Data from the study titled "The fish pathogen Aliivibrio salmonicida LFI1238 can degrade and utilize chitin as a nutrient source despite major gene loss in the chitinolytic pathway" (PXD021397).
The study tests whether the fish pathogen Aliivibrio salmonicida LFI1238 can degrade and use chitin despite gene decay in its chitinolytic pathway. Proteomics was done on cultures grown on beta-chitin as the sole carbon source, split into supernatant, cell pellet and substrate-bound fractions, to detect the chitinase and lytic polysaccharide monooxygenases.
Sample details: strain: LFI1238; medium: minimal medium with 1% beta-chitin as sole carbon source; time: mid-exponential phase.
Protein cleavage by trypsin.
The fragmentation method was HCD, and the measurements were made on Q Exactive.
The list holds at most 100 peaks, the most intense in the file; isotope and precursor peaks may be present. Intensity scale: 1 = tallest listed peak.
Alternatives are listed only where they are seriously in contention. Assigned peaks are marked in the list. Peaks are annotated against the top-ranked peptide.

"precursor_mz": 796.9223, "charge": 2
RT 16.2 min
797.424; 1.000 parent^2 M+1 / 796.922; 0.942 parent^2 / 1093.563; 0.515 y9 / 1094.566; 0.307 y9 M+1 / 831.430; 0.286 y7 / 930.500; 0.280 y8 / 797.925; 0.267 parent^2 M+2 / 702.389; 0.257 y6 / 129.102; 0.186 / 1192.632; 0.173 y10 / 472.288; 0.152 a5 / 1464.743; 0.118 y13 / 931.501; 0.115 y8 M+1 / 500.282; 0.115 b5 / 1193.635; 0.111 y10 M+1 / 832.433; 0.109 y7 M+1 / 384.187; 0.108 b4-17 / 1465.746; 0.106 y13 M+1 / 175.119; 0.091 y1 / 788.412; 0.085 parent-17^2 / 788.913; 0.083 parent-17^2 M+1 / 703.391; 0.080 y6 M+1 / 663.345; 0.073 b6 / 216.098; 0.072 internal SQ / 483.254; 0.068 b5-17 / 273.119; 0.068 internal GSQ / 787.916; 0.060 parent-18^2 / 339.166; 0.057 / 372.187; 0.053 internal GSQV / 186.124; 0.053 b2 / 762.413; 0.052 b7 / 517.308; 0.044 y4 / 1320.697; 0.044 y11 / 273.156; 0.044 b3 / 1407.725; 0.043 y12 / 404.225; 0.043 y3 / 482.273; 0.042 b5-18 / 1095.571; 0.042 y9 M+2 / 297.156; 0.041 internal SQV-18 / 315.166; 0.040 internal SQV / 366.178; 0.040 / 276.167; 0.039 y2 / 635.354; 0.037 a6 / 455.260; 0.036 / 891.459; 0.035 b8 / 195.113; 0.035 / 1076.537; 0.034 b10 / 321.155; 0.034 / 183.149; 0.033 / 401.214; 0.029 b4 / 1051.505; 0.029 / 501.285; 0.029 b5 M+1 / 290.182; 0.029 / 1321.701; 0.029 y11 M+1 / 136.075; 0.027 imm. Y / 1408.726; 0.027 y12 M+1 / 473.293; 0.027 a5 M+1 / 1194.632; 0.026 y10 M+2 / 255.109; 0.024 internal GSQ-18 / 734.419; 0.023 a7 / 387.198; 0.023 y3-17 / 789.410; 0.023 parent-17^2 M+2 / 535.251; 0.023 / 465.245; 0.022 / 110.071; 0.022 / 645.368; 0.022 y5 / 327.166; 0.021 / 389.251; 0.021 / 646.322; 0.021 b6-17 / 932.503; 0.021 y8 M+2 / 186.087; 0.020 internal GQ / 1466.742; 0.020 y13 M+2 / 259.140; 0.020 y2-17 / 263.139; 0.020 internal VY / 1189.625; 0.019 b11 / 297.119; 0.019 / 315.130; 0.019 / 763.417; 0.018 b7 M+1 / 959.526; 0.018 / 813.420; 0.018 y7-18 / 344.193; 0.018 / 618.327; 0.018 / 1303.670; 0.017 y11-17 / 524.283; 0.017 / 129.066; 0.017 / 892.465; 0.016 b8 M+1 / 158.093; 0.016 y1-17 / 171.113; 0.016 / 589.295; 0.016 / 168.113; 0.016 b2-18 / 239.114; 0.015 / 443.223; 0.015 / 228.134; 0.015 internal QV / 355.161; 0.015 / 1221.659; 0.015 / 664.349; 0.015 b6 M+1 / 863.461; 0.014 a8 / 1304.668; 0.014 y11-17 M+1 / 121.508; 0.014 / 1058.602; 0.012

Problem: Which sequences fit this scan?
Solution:
1. KGSQVYVEGQLQTR, probability 0.99
Further peaks fit a co-eluting peptide: EGQKVSFEVEQGQK/2 at m/z 796.90, with b3 315.130, b4 443.223, y5 589.295, y9 1051.505